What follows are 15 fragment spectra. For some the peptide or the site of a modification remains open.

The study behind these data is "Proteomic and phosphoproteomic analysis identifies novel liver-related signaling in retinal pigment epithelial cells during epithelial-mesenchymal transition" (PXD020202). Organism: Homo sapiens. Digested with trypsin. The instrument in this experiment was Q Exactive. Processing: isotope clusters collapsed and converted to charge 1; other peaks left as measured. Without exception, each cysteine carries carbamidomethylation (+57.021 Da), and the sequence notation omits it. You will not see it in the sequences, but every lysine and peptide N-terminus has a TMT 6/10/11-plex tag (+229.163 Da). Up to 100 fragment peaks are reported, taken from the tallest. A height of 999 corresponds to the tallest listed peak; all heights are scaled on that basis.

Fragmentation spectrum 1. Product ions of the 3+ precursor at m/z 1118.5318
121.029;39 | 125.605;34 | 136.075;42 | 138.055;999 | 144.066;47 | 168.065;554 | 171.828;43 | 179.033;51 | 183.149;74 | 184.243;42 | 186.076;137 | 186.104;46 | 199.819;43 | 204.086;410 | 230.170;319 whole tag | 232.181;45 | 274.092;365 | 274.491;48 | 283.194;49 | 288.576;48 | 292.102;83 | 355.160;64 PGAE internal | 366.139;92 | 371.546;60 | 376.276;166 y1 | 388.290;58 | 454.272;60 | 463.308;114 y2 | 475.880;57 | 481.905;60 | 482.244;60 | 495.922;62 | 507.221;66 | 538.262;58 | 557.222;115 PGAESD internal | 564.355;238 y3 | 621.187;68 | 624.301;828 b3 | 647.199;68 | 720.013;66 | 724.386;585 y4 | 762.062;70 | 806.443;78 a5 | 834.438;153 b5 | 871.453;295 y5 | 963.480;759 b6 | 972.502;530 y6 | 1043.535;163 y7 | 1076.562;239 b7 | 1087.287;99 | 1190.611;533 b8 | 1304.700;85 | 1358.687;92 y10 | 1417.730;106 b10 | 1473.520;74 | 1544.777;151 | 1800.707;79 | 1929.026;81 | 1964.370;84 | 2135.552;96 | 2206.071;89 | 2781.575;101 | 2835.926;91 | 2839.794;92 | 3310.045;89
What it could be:
#1 SFCPIELNINGS(+79.97)PGAESDLATFCTSK, 95%

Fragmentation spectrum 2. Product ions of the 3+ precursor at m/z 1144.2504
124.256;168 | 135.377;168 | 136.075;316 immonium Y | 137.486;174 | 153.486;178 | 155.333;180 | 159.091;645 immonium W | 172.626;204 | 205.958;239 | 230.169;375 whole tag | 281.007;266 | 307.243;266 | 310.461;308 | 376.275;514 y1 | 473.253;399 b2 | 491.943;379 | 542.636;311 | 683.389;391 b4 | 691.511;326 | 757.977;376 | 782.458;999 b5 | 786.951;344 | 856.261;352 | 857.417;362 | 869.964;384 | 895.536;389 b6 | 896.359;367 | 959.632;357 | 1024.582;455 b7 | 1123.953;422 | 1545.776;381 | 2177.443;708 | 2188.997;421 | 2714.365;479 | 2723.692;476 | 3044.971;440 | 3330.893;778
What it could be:
#1 NEPLVLEGGYENWLLCYPQYTTNAK, 90%

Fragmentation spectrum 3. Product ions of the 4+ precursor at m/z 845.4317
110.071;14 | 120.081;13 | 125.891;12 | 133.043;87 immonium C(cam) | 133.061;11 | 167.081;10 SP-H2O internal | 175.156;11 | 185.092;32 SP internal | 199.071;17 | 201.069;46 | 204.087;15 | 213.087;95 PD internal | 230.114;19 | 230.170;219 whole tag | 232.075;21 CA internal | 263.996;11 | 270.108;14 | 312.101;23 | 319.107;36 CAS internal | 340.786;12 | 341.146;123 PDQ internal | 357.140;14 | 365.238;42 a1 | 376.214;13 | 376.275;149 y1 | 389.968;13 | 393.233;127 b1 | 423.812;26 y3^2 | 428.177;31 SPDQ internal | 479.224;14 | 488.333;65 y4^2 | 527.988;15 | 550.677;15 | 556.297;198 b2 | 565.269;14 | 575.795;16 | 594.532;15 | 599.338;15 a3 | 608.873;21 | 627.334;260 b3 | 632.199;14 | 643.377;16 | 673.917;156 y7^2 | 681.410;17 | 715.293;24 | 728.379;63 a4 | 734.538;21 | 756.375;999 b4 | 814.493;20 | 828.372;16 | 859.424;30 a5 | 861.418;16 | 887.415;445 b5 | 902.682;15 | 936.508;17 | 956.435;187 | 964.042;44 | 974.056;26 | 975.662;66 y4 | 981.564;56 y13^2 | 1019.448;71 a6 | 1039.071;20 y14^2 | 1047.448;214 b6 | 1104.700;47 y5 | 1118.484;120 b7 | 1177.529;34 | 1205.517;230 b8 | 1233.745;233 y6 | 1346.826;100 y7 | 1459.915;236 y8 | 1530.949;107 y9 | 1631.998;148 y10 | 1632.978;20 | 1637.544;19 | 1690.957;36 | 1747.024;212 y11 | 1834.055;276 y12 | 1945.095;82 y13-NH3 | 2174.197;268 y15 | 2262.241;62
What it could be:
#1 YYAEMCASPDQSDTALLEEELKK, 99%

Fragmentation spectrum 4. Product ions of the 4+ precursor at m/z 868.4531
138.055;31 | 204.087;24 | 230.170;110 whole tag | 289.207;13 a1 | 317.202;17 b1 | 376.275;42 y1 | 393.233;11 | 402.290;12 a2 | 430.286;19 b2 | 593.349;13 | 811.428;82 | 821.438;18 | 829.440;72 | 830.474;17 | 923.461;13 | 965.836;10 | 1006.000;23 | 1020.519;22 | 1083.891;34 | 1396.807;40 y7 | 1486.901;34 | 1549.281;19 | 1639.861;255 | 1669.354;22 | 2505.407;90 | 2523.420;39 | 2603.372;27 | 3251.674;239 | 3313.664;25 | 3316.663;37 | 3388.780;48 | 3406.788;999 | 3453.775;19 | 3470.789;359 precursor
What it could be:
#1 SLM(+15.99)ASEEEYSTKEDKYEEEIK, 90%

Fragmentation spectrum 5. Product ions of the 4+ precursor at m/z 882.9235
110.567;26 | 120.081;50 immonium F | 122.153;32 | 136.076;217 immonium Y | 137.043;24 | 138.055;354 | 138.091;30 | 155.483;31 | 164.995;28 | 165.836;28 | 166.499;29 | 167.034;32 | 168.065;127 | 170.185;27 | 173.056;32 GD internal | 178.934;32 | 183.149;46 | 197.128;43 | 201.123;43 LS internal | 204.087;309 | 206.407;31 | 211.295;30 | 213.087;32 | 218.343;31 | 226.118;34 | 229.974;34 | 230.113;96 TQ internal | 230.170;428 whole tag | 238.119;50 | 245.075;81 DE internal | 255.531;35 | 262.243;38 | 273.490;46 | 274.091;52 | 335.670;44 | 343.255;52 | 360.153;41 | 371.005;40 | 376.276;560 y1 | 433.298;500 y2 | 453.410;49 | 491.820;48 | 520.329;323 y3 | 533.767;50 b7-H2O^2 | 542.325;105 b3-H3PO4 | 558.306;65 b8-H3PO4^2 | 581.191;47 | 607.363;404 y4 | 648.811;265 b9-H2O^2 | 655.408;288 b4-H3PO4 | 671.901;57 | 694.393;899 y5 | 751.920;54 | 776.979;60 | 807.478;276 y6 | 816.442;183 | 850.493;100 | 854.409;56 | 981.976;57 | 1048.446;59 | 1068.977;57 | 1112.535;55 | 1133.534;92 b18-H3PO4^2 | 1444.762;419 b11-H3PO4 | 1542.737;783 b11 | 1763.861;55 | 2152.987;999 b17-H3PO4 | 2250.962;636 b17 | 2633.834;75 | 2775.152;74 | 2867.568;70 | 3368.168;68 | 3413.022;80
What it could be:
#1 RSS(+79.97)LPSFETLDYGDEEDIETQLSSSGK, 40%
#2 RSSLPS(+79.97)FETLDYGDEEDIETQLSSSGK, 30%
#3 RS(+79.97)SLPSFETLDYGDEEDIETQLSSSGK, 20%
Too few site-determining ions to place the modification firmly.

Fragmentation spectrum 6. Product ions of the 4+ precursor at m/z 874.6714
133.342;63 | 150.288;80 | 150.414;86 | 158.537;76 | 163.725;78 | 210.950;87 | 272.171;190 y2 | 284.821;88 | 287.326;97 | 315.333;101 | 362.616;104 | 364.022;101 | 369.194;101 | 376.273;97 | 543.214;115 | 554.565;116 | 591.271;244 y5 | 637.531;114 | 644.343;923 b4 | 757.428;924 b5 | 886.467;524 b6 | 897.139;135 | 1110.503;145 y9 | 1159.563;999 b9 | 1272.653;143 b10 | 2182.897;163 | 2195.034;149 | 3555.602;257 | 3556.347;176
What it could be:
#1 VAEDLESEGLMAEEVQAVQQQEVYGMMPR, 90%

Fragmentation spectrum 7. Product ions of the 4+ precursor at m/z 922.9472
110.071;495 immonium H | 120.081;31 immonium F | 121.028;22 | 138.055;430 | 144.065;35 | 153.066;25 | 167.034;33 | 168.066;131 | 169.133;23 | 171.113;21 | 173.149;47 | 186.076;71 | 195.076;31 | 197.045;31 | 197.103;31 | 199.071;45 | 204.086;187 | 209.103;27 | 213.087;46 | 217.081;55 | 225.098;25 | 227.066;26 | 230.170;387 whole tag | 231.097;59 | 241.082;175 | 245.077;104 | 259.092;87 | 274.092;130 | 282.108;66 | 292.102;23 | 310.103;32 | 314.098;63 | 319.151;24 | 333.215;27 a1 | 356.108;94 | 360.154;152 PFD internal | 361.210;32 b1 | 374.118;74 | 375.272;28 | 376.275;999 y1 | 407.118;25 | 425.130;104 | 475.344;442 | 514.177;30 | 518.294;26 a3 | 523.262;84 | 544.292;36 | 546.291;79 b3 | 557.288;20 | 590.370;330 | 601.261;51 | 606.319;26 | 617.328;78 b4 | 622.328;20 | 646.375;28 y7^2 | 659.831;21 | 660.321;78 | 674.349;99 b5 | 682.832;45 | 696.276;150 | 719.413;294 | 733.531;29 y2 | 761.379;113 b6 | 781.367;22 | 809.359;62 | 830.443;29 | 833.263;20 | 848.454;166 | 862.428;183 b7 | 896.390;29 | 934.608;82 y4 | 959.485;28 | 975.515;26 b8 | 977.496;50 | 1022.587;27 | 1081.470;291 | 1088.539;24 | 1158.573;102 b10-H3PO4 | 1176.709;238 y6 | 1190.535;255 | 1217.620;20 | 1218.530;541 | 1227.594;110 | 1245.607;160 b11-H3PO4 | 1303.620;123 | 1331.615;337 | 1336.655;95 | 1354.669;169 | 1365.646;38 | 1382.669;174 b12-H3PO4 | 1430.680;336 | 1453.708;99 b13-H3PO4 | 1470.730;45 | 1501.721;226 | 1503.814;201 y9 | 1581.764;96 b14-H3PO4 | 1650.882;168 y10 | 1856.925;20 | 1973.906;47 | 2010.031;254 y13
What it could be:
#1 MGQAGSTIS(+79.97)NSHAQPFDFPDDNQNSKK, 75%
#2 MGQAGSTISNS(+79.97)HAQPFDFPDDNQNSKK, 20%
Too few site-determining ions to place the modification firmly.

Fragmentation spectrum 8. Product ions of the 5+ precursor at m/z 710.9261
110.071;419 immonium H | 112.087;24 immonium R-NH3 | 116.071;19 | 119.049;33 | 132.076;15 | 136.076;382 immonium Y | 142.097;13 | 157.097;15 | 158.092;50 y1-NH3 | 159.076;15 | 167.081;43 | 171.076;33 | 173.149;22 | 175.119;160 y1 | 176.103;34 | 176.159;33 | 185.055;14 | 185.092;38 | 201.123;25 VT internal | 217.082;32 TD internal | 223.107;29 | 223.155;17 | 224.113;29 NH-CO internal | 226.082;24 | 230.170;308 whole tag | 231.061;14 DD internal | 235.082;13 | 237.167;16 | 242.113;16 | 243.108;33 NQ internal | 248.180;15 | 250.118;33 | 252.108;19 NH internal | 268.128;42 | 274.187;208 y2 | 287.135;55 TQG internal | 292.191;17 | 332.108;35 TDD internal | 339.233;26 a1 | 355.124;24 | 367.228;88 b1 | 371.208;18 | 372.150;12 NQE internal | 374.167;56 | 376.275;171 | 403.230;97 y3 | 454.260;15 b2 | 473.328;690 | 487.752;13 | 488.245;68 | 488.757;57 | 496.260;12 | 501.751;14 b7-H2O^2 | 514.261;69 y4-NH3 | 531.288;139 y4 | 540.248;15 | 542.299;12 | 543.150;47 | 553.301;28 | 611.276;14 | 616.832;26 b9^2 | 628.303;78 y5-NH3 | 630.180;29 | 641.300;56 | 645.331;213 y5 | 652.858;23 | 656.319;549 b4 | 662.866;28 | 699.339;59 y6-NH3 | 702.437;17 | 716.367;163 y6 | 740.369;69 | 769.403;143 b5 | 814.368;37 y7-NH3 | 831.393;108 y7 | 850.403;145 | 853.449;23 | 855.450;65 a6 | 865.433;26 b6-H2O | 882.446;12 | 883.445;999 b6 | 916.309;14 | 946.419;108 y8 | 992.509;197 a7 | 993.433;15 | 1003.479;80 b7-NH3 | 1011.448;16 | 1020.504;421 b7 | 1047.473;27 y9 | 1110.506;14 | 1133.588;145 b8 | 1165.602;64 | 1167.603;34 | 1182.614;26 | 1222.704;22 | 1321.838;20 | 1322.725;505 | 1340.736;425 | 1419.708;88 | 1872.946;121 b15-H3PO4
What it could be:
#1 HSSDINHLVTQGRES(+79.97)PEGSYTDDANQEVR, 65%
#2 HSSDINHLVTQGRESPEGS(+79.97)YTDDANQEVR, 15%
#3 HSSDINHLVT(+79.97)QGRESPEGSYTDDANQEVR, 15%
Too few site-determining ions to place the modification firmly.

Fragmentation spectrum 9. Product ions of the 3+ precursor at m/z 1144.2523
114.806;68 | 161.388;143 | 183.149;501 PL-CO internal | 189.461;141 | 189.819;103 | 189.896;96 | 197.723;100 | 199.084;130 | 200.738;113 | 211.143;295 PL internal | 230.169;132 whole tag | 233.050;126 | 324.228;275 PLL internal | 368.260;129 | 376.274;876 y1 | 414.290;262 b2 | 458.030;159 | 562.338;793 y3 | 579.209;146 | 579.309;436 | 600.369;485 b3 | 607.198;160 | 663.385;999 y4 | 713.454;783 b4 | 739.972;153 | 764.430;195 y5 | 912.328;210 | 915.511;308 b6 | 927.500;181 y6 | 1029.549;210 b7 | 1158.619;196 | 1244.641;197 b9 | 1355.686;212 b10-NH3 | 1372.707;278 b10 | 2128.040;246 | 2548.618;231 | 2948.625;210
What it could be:
#1 ALWLSDNQSQPLLTFQTDTDYTTGEK, 90%

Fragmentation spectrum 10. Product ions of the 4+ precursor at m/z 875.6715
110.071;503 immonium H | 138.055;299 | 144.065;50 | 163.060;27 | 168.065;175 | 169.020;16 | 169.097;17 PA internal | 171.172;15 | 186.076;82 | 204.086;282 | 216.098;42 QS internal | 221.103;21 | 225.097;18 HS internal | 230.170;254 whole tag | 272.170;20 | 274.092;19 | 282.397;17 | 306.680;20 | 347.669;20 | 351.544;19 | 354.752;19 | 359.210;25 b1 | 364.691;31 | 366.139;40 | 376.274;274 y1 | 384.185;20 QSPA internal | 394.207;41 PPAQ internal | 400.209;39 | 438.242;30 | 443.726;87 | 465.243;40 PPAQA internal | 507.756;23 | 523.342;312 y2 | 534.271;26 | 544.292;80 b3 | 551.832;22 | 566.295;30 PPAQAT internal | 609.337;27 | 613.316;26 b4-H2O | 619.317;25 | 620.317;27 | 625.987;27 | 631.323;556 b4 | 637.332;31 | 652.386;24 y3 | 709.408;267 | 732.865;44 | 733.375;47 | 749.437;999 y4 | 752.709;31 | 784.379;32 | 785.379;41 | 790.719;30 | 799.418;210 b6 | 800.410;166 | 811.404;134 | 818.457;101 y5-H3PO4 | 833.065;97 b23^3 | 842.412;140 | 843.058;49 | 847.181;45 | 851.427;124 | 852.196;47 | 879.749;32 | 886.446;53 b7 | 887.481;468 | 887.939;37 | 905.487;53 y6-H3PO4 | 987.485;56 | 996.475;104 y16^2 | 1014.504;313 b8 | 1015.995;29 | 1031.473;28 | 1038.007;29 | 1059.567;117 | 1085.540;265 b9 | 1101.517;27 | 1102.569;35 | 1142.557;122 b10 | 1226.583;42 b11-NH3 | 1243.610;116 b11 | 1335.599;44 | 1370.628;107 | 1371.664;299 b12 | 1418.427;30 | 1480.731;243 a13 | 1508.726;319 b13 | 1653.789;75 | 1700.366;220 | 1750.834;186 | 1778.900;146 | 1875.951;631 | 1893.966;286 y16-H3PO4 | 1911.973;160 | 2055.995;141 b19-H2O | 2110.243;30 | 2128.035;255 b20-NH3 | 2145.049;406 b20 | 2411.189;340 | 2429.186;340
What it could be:
#1 EGQSPASQAGTQHPPAQATAHSQSS(+79.97)PEFK, 90%
#2 EGQSPASQAGTQHPPAQATAHSQS(+79.97)SPEFK, 5%
Too few site-determining ions to place the modification firmly.

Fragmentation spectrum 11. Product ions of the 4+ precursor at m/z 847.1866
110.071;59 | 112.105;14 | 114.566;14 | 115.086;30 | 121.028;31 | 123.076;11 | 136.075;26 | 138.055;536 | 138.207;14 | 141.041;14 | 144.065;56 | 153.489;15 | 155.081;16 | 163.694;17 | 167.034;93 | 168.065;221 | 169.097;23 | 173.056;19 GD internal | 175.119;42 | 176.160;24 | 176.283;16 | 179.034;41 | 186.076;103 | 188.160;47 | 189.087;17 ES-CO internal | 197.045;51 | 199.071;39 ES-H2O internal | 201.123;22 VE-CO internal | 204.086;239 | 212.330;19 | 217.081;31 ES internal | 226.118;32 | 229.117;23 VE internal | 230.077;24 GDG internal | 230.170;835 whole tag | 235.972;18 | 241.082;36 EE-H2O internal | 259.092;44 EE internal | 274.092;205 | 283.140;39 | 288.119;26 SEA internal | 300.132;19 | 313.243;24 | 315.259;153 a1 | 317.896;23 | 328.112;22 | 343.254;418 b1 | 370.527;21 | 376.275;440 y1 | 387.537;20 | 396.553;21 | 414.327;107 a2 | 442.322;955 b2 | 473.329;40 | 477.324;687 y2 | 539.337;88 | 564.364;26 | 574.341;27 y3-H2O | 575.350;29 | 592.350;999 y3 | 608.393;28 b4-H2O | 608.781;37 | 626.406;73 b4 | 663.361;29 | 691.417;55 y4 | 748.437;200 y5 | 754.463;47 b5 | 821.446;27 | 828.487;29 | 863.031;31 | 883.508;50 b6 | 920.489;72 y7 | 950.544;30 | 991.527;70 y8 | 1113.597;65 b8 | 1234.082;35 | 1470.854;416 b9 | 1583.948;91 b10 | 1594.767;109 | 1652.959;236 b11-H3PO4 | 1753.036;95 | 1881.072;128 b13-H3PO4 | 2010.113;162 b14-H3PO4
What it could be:
#1 LVPSQEETKLS(+79.97)VEESEAAGDGVDTK, 90%
#2 LVPSQEETKLSVEES(+79.97)EAAGDGVDTK, 5%
Too few site-determining ions to place the modification firmly.

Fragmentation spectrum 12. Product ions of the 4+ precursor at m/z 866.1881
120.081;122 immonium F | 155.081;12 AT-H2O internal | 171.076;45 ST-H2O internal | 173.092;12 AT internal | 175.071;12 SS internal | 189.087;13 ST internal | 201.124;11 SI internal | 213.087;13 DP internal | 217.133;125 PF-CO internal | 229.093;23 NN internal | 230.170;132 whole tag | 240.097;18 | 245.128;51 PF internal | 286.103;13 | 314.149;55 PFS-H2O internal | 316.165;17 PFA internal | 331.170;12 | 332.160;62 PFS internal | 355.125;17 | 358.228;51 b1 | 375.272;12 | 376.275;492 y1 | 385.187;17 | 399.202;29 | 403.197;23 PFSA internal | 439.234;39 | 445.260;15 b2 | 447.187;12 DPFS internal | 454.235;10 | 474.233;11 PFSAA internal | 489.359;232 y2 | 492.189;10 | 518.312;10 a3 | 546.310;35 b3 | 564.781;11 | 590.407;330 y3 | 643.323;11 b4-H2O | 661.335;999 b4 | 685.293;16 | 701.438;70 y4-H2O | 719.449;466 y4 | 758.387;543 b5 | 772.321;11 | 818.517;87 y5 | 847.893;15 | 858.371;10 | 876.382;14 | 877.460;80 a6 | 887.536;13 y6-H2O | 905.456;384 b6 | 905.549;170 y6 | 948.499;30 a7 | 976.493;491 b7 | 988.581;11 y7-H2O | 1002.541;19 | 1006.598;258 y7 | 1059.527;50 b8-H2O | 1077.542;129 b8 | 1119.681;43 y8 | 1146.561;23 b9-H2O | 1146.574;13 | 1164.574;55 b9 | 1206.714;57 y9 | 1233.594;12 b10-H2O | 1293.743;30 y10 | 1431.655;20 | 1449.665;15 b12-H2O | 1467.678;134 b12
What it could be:
#1 QSTDPFATSSTDPFSAANNSSITSVETLK, 99%

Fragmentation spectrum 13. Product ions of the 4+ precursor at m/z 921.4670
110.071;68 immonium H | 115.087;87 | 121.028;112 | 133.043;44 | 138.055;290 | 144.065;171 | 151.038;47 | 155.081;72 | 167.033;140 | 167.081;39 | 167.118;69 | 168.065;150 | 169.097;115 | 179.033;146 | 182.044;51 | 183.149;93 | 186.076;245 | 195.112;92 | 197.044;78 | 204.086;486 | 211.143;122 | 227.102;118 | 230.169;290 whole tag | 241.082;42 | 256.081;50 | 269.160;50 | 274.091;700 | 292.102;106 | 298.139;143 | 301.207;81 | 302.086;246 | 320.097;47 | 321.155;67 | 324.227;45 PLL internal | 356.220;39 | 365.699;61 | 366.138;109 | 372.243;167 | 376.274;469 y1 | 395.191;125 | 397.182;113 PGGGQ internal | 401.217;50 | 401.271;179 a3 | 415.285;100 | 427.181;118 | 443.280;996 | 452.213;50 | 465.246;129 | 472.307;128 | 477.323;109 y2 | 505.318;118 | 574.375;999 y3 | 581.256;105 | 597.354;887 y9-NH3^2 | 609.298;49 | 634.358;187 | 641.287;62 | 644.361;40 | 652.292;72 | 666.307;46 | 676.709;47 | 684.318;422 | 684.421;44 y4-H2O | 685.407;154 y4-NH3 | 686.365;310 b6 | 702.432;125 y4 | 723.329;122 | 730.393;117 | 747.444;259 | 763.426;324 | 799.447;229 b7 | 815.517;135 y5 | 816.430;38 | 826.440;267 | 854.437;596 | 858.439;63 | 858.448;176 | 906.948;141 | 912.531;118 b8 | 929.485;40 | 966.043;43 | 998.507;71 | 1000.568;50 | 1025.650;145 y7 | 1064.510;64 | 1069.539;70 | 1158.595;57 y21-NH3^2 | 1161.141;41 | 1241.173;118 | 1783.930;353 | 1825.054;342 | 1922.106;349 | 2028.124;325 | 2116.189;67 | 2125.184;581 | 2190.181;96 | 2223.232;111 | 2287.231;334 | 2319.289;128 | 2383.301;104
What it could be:
#1 GAAAADLLSSS(+79.97)PESQHGGTQSPGGGQPLLQPTK, 40%
#2 GAAAADLLS(+79.97)SSPESQHGGTQSPGGGQPLLQPTK, 20%
#3 GAAAADLLSS(+79.97)SPESQHGGTQSPGGGQPLLQPTK, 15%
#4 GAAAADLLSSSPESQHGGTQS(+79.97)PGGGQPLLQPTK, 10%
Too few site-determining ions to place the modification firmly.

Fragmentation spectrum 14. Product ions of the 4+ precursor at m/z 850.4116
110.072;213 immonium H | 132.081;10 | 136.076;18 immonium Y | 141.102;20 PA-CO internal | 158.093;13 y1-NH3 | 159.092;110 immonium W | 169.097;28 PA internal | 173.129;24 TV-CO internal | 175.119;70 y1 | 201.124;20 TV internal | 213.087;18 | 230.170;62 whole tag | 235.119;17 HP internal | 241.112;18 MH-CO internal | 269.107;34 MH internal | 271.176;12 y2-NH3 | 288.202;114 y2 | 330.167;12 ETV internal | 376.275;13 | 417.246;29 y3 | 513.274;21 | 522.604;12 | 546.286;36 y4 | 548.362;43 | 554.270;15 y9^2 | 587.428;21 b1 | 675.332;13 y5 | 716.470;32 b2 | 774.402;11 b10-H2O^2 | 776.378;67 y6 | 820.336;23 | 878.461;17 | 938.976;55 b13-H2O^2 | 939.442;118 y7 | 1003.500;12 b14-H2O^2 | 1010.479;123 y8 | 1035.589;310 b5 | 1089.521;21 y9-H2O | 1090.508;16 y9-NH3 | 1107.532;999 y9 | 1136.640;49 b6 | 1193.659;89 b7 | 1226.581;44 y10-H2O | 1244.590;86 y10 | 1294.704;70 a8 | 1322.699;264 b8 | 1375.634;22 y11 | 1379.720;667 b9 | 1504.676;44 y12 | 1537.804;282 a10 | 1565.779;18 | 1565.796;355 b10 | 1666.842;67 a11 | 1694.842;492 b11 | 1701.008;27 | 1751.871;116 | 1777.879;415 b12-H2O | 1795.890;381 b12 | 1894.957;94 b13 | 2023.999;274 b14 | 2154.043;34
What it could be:
#1 KEFGDTGEGWETVEMHPAYTEEELR, 99%

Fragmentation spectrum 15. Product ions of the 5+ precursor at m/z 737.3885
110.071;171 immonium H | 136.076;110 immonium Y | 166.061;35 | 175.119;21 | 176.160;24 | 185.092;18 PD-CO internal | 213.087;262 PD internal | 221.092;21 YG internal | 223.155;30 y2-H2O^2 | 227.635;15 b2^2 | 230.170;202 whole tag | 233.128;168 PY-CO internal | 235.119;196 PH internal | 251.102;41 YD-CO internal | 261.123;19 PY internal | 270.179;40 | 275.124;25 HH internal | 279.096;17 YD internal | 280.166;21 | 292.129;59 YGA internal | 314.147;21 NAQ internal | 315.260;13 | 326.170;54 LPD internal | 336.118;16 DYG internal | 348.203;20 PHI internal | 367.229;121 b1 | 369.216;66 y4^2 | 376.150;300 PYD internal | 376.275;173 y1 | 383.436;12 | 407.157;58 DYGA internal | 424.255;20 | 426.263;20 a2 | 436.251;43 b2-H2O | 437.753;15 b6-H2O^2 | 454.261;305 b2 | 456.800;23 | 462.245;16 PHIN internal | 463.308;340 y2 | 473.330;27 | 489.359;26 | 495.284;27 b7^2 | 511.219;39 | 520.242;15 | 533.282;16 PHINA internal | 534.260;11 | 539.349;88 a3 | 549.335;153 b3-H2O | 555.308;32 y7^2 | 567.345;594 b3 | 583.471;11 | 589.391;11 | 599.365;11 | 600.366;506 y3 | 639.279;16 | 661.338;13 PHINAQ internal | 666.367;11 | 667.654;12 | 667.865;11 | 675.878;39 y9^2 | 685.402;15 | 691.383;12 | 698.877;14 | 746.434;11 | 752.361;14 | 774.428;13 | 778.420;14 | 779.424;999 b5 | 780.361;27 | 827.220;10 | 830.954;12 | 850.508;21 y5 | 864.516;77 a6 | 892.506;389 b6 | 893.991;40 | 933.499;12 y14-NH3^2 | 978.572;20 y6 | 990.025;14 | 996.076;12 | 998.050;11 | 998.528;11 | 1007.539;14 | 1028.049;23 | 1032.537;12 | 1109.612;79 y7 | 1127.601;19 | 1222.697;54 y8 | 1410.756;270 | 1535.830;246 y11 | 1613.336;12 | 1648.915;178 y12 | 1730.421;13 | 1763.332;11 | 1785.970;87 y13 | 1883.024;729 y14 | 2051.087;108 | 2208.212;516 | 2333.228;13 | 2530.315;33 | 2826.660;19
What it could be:
#1 HSLPDLPYDYGALEPHINAQIMQLHHSK, 99%